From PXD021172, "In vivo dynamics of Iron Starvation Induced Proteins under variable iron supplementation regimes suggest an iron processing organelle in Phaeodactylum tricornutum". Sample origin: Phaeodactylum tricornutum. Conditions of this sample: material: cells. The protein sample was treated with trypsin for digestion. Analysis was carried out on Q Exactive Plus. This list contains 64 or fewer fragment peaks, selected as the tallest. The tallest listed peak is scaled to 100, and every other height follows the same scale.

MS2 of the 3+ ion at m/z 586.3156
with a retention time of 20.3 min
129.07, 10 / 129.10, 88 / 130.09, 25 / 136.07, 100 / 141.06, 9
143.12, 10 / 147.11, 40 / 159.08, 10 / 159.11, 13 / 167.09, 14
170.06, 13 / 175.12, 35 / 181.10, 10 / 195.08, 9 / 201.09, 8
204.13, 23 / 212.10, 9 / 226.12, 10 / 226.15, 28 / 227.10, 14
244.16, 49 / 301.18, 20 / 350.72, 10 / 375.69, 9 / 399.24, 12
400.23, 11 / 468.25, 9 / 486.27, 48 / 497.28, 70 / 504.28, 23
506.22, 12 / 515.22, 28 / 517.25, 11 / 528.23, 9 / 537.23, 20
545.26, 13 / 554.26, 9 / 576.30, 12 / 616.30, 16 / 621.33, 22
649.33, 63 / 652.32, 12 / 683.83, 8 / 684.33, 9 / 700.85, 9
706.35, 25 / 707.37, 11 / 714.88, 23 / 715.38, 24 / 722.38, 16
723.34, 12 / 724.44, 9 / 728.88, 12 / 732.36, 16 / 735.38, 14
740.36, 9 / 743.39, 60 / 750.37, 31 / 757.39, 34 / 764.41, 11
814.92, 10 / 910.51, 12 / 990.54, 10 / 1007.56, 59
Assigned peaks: 147.11 [y1], 244.16 [y2], 724.44 [y6], 910.51 [y7], 1007.56 [y8], 504.28 [y8^2], 399.24 [b3], 486.27 [b4], 649.33 [b5], 750.37 [b6], 375.69 [b6^2], 517.25 [b8^2], 652.32 [b10^2], 700.85 [b11^2], 757.39 [b12^2], 129.10 [y1-H2O], 130.09 [y1-NH3], 226.15 [y2-H2O], 990.54 [y8-NH3], 735.38 [y12-H2O^2], 468.25 [b4-H2O], 732.36 [b6-H2O], 621.33 [a5], 722.38 [a6], 554.26 [int PE(cam)NR], 136.07 [Imm-Y]
Interpretation: RLESYTPE(cam)NRPLPK
How sure: 90%
Chemical formula: C77H125N23O24
Calculated mass: 1755.9268 Da
Precursor mass error: -1.0 ppm
Matched intensity: 54%
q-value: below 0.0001
Protein match: phosphoserine transaminase (PTTT1_LOCUS269, A0A8J9WZU8)
Position in protein: 208-221
Species: Phaeodactylum tricornutum
Observed mass: 1755.925 Da